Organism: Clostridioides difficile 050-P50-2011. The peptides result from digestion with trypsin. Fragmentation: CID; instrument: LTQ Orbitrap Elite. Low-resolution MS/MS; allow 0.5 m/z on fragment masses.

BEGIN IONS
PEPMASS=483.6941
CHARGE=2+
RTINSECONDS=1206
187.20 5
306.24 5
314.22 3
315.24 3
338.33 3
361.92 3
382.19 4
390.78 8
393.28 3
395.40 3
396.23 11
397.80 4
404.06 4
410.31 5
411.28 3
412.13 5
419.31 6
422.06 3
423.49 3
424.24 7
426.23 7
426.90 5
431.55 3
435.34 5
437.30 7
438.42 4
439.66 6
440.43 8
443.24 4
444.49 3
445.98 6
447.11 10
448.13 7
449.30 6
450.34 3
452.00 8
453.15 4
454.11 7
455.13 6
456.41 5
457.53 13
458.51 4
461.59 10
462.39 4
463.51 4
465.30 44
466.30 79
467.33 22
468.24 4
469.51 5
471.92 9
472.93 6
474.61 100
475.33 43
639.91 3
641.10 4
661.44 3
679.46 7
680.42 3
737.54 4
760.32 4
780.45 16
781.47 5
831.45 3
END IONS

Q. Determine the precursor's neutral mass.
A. The value is 965.374 Da, the product of (m/z − 1.00728) and 2.

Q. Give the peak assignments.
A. 306.24 -> y2+ +MR | 435.34 -> y3+ +E | 780.45 -> y6+ +TDE | 390.78 -> y6++ | 187.20 -> b2+ +DA | 474.61 -> precursor-H2O++ | 781.47 -> y6+ M+1

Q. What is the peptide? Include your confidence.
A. DATDEEMR (fairly high)